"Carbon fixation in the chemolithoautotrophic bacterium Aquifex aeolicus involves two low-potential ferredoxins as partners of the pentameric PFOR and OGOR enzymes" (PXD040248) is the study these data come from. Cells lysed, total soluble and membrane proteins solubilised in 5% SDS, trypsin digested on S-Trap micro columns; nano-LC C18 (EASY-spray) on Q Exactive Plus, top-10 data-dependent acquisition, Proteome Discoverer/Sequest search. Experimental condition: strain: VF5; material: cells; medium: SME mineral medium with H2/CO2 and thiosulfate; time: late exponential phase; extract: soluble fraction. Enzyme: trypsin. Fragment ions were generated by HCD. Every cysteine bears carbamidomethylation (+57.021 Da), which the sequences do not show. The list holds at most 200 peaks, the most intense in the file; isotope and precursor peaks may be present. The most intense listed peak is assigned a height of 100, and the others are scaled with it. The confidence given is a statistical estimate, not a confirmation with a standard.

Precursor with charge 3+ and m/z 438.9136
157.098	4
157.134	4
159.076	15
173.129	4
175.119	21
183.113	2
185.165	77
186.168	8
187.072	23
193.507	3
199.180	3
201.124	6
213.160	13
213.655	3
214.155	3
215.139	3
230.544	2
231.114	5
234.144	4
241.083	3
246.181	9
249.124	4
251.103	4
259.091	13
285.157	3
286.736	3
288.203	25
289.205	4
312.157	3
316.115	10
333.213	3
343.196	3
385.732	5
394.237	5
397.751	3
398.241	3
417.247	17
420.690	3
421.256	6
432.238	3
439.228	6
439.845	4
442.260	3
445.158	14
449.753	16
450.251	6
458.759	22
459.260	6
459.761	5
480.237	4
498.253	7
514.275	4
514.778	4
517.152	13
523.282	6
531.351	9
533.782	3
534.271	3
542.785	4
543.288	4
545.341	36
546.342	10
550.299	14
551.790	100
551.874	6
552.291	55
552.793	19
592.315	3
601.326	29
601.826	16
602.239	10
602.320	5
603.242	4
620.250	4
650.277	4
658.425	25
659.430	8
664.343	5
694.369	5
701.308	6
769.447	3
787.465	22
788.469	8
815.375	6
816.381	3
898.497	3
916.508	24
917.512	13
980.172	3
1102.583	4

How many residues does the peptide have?
11 residues.

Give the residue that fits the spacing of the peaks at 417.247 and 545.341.
Difference 128.094, in line with lysine (K) (residue mass 128.095).

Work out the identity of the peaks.
| m/z | ion |
|---|---|
| 175.119 | y1 |
| 288.203 | y2 |
| 417.247 | y3 |
| 545.341 | y4 |
| 658.425 | y5 |
| 787.465 | y6 |
| 394.237 | y6²⁺ |
| 916.508 | y7 |
| 458.759 | y7²⁺ |
| 523.282 | y8²⁺ |
| 1102.583 | y9 |
| 551.790 | y9²⁺ |
| 601.326 | y10²⁺ |
| 213.160 | b2 |
| 898.497 | b8 |
| 449.753 | b8²⁺ |
| 514.275 | b9²⁺ |
| 769.447 | y6-H2O |
| 542.785 | y9-H2O²⁺ |
| 592.315 | y10-H2O²⁺ |
| 185.165 | a2 |
| 157.098 | VG internal |
| 159.076 | GE-CO internal |
| 187.072 | GE internal |
| 241.083 | EE-H2O internal |
| 259.091 | EE internal |
| 316.115 | GEE internal |
| 445.158 | GEEE internal |
| 186.168 | a2 isotope |
| 289.205 | y2 isotope |
| 450.251 | b8²⁺ isotope |
| 459.260 | y7²⁺ isotope |
| 459.761 | y7²⁺ 2nd isotope |
| 514.778 | b9²⁺ isotope |
| 543.288 | y9-H2O²⁺ isotope |
| 546.342 | y4 isotope |
| 552.291 | y9²⁺ isotope |
| 552.793 | y9²⁺ 2nd isotope |
| 601.826 | y10²⁺ isotope |
| 659.430 | y5 isotope |
| 788.469 | y6 isotope |
| 917.512 | y7 isotope |

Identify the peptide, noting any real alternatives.
LVGEEEIKELR
How sure: confident
Lower-ranked matches: none in contention

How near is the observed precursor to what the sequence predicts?
Against the calculated m/z of 438.9136, the error is -0.1 ppm.

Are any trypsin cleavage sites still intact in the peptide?
1, C-terminal to K8.

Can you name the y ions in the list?
y1, y2, y3, y4, y5, y6, y7, y8, y9 and y10.

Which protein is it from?
Glutamate synthase [NADPH] large chain (gltB, O67512), residues 1426 to 1436.